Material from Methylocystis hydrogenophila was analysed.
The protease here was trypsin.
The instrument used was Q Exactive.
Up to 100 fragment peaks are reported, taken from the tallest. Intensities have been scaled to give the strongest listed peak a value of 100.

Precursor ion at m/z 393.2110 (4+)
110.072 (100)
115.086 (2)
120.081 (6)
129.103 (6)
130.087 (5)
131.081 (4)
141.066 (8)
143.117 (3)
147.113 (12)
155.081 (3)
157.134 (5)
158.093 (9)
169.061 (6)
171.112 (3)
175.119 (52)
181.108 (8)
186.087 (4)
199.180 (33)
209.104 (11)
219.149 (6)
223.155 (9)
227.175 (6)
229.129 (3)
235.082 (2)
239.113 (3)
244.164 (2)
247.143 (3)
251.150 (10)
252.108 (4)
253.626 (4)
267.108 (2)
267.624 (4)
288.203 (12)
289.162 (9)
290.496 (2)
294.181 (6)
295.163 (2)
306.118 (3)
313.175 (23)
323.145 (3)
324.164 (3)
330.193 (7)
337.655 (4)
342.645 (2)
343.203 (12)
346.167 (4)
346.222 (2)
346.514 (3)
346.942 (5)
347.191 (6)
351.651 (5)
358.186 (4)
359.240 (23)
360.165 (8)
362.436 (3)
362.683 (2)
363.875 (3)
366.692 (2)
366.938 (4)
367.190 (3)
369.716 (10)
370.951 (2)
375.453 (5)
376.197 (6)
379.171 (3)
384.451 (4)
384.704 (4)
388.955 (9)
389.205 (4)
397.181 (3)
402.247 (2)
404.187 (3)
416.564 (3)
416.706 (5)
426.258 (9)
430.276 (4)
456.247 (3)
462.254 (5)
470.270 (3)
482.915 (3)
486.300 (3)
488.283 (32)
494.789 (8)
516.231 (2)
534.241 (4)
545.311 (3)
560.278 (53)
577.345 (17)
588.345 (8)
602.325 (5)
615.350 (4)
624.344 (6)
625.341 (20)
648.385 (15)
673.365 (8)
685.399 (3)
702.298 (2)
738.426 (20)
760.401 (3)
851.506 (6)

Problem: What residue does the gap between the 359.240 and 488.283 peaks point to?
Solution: Difference 129.043, in line with glutamate (E) (residue mass 129.043).

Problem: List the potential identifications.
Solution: ANHSATHILHEALR
How sure: almost certain, 99%

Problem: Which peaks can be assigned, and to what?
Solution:
110.072 imm(H)
175.119 y1+
199.180 IL-CO internal
488.283 y4+
313.175 y5++
359.240 y3+
625.341 y5+
738.426 y6+
288.203 y2+
369.716 y6++
251.150 HI internal
158.093 a2+
388.955 p-NH3++++
223.155 HI-CO internal
426.258 y7++
494.789 y8++
360.165 b7++
330.193 y8+++
169.061 b2-NH3+
347.191 y12++++ iso1
227.175 IL internal
624.344 y11++
851.506 y7+
462.254 y12+++
416.706 b8++
375.453 y13++++
346.942 y12++++
351.651 b7-NH3++
252.108 NH internal
186.087 b2+
389.205 p-NH3++++ iso1
416.564 y11+++
470.270 y4-H2O+
397.181 HSAT internal
323.145 b3+
239.113 TH internal
306.118 b3-NH3+
545.311 y9++
363.875 y9+++
702.298 b7-NH3+
267.108 HE internal